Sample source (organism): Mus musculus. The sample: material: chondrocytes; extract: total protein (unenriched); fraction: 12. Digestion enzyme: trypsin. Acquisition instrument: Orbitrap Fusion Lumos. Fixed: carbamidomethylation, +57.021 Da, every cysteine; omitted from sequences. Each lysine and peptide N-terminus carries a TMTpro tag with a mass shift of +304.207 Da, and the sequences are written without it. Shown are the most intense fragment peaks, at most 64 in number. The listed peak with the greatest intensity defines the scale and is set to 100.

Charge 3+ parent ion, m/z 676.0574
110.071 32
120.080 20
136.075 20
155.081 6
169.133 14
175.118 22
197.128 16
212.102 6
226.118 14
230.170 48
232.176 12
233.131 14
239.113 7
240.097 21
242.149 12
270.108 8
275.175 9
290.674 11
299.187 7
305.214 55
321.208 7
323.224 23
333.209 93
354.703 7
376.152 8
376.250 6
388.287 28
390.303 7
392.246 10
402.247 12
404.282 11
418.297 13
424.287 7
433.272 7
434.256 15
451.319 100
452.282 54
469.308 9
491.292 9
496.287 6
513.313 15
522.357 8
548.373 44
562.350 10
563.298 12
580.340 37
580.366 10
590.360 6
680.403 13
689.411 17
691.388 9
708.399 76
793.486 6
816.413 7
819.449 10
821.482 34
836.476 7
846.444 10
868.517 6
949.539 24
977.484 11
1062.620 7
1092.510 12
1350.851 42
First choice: FQQLQLQQQEK
Probability correct: 99%
Formula: C78[13C]14H150N20[15N]4O26
Calculated monoisotopic mass: 2025.1504 Da
Error: -0.0 ppm
Share of listed intensity explained: 39%
Bonds covered: 9 of 10
Protein: Microtubule-actin cross-linking factor 1, isoforms 1/2/3/4 (Macf1, Q9QXZ0)
Residues the ladder does not order: none
Ions assigned:
110.071 32 unassigned
120.080 20 F immonium
136.075 20 unassigned
155.081 6 unassigned
169.133 14 unassigned
175.118 22 unassigned
197.128 16 unassigned
212.102 6 unassigned
226.118 14 unassigned
230.170 48 unassigned
232.176 12 unassigned
233.131 14 unassigned
239.113 7 unassigned
240.097 21 unassigned
242.149 12 unassigned
270.108 8 unassigned
275.175 9 unassigned
290.674 11 unassigned
299.187 7 unassigned
305.214 55 tag ion
321.208 7 unassigned
323.224 23 unassigned
333.209 93 unassigned
354.703 7 unassigned
376.152 8 unassigned
376.250 6 unassigned
388.287 28 unassigned
390.303 7 unassigned
392.246 10 unassigned
402.247 12 unassigned
404.282 11 unassigned
418.297 13 unassigned
424.287 7 a1
433.272 7 unassigned
434.256 15 unassigned
451.319 100 y1
452.282 54 b1
469.308 9 unassigned
491.292 9 unassigned
496.287 6 unassigned
513.313 15 unassigned
522.357 8 unassigned
548.373 44 unassigned
562.350 10 y2-H2O
563.298 12 unassigned
580.340 37 b2
580.366 10 y2
590.360 6 unassigned
680.403 13 a3
689.411 17 unassigned
691.388 9 y3-NH3
708.399 76 b3
793.486 6 a4
816.413 7 unassigned
819.449 10 y4-NH3
821.482 34 b4
836.476 7 y4
846.444 10 unassigned
868.517 6 unassigned
949.539 24 b5
977.484 11 unassigned
1062.620 7 b6
1092.510 12 unassigned
1350.851 42 unassigned